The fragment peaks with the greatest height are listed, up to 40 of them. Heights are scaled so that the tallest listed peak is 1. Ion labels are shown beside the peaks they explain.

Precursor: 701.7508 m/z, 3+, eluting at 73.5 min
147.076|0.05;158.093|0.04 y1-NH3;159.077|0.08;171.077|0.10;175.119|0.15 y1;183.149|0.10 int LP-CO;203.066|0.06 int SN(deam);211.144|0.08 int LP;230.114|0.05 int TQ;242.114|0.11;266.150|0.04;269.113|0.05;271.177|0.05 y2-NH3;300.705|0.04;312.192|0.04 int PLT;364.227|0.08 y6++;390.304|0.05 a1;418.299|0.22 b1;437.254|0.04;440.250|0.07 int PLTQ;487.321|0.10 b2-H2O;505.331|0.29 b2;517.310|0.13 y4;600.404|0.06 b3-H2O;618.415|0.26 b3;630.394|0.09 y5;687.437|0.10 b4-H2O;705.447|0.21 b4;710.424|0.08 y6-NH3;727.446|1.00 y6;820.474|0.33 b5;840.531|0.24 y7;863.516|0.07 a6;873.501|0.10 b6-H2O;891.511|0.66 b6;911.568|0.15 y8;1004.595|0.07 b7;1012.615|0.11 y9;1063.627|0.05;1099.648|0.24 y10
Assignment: (tmtpro)-LSLSN(deam)AISTALPLTQLR, probability 0.99
Mods: a TMTpro tag on the N-terminus and deamidation on N5
Theoretical neutral mass: 2102.2272 Da
Explained intensity: 90%
Backbone bonds with an ion: 14 of 16
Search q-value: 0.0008

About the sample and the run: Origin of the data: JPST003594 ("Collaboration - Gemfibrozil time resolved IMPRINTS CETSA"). The sample material stems from Homo sapiens. Enzymatic digestion was performed using trypsin. Peptides were fragmented with HCD and the spectra were recorded on Q Exactive.